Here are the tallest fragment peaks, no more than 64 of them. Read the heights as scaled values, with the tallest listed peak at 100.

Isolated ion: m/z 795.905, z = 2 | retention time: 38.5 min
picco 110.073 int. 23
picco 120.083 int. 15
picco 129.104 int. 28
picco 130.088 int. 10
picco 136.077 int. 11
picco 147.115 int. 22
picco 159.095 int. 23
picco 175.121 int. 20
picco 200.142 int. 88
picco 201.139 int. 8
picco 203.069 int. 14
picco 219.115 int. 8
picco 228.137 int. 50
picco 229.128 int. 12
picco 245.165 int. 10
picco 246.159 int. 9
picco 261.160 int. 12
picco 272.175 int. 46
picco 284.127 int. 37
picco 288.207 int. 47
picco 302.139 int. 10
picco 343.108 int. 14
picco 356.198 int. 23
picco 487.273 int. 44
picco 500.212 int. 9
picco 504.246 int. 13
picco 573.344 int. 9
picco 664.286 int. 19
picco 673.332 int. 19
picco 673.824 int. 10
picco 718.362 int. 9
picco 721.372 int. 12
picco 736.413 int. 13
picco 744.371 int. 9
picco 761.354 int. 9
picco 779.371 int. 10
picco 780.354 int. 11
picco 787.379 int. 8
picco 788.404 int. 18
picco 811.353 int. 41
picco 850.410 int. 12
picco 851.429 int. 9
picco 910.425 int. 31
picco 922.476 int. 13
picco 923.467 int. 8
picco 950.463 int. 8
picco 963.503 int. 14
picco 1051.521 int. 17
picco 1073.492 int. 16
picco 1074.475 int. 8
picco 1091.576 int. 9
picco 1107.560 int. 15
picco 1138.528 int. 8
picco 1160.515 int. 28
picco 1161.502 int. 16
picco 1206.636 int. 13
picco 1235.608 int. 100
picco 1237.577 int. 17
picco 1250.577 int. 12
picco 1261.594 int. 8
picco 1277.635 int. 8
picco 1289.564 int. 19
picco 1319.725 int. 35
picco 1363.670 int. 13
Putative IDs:
#1 NIQPSEADYAVDIR 0.99
Chemical formula: C68H107N19O25
Share of listed intensity explained: 35%
From protein: UDP-glucose:glycoprotein glucosyltransferase 1 (UGGT1, Q9NYU2)
Residues: 441-454
Taxon: Homo sapiens
Precursor neutral mass: 1589.795 Da
Peptide ends: one end was not made by the enzyme
Order taken from the database: N1-I2, P4-S5, A7-D8, A10-D12
Interpreted peaks: 175.121: y1 | 288.207: y2 | 573.344: y5 | 736.413: y6 | 922.476: y8 | 1051.521: y9 | 1235.608: y11 | 1363.670: y12 | 228.137: b2 | 356.198: b3 | 673.332: y12-H2O²⁺ | 673.824: y12-NH3²⁺ | 200.142: a2 | 136.077: imm. Y

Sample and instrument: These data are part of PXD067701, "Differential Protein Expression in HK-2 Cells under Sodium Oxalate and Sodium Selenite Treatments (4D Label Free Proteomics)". The sample was taken from Homo sapiens. The sample: strain: HK-2; material: cells; treatment: sodium oxalate. Proteins were cut into peptides with trypsin. Mass spectrometer Q Exactive, fragmentation HCD.